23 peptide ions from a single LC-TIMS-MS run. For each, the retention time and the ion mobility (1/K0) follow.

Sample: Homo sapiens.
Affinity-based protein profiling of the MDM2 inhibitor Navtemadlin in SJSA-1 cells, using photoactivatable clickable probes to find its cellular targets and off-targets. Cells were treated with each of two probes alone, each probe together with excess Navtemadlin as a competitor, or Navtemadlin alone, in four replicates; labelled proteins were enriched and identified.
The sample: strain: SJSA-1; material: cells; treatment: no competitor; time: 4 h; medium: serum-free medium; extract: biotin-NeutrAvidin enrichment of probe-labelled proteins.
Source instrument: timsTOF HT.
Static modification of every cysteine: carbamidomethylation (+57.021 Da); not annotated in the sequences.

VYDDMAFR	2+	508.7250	8.1	0.889
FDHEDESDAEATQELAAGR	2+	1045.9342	7.6	1.194
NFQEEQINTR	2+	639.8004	5.9	0.939
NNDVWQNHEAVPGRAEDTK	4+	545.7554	6.6	0.902
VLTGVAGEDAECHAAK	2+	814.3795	5.5	1.154
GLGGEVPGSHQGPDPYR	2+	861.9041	7.2	1.104
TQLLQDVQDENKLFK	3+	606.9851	13.9	0.908
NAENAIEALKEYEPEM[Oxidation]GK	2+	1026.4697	13.1	1.238
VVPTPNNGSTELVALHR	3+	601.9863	9.2	0.919
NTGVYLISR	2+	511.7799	8.3	0.887
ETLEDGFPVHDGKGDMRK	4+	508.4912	7.5	0.861
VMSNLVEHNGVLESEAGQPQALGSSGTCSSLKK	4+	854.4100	11.1	1.126
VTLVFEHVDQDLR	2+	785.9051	13.5	1.106
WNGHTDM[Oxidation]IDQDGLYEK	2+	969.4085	7.9	1.174
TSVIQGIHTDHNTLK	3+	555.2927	7.3	0.892
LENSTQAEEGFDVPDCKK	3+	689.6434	7.5	0.968
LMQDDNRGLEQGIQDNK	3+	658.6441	7.2	0.880
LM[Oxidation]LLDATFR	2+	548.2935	15.3	0.885
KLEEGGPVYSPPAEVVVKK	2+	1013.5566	8.0	1.229
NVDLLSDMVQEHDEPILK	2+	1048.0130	17.2	1.248
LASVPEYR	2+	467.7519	7.0	0.856
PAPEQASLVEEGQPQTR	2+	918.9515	7.4	1.141
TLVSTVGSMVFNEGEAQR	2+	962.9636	17.9	1.157